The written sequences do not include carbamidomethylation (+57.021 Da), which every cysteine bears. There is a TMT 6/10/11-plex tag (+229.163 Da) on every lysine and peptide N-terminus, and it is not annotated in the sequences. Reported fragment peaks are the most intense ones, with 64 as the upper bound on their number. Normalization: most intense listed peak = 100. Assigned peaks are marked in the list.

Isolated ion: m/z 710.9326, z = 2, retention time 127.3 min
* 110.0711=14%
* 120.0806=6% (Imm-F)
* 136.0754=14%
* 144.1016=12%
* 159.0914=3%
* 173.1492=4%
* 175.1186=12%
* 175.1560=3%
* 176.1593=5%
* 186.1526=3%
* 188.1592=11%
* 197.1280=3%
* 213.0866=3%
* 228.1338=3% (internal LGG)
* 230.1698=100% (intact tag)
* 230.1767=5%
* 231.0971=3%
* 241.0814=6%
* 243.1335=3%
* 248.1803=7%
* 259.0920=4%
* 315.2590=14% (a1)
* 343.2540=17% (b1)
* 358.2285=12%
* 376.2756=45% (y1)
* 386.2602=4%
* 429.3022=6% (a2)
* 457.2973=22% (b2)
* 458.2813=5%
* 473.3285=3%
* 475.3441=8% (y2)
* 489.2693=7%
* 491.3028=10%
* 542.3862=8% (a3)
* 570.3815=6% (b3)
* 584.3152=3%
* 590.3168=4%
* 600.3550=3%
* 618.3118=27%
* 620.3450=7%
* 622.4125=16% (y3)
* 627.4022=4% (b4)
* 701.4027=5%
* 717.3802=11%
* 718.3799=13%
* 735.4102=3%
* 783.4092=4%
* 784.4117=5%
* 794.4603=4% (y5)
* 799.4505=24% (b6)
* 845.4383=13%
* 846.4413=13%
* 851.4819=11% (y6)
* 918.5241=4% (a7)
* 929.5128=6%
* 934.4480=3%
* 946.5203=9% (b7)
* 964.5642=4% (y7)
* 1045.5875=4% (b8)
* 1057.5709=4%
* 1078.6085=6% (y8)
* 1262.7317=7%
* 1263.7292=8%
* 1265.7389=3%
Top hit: LNLGGDFVK
ID confidence: 0.99
Formula: C60[13C]8H111N13[15N]2O17 | Theoretical neutral mass: 1419.8491 Da | Error: +1.1 ppm | Precursor neutral mass: 1419.851 Da | Order not shown by the fragments: G5-D6
Another precursor seems to contribute: QMEVQLEEEYEDK (3+), giving b2 489.2693, y2 491.3028, b3 618.3118, y3 620.3450, b4 717.3802, y4 783.4092, b5 845.4383

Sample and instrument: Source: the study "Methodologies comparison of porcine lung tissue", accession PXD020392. Sample from Sus scrofa domesticus. Enzyme used for proteolysis: trypsin. Setup: Orbitrap Fusion Lumos, HCD.